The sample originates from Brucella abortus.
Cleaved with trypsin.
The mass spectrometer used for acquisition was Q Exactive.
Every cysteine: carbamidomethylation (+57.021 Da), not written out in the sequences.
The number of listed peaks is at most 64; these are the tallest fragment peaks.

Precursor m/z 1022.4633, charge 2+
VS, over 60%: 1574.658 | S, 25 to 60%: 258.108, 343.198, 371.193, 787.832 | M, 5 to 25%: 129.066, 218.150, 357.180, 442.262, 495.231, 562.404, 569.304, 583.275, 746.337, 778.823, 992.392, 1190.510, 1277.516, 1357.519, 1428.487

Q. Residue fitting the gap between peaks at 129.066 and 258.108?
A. Gap: 129.042 | Match: glutamate (E) | Residue mass: 129.043

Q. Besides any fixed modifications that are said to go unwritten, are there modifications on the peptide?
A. No modifications to list.

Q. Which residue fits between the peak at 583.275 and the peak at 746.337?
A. The distance between the peaks is 163.062, which fits the residue mass of tyrosine (Y), 163.063.

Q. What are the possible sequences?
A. AGEIVPAESHCFYSYDAK
Confidence in the match: 99%

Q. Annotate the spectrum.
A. y13 at 1574.658, y13++ at 787.832, b3 at 258.108, b4 at 371.193, a4 at 343.198, y10 at 1277.516, y2 at 218.150, y13-H2O++ at 778.823, b2 at 129.066, y5 at 583.275, y6 at 746.337

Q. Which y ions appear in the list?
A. y2, y5, y6, y10 and y13.

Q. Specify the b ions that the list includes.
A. b2, b3 and b4.

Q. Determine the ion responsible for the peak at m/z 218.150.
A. The ion y2 accounts for m/z 218.150: the last 2 residues (AK), charge 1+.